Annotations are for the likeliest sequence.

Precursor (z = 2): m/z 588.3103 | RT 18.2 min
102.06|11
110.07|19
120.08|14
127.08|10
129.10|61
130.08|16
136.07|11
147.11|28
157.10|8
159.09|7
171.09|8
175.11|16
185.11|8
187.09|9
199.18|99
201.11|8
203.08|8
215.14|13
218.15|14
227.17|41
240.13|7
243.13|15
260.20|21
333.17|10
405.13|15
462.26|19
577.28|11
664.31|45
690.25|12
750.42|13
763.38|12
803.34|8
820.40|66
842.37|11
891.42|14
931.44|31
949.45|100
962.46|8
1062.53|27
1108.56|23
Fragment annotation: 102.06: E immonium; 147.11: y1; 260.20: y2; 462.26: y4; 577.28: y5; 664.31: y6; 763.38: y7; 820.40: y8; 931.44: y9-H2O; 949.45: y9; 1062.53: y10
Possible sequences: {"ILEGVSDSDIK": 0.99}
Chemical formula: C50H86N12O20
Error: -1.8 ppm
Intensity explained: 42%
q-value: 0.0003

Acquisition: The sample was digested using trypsin.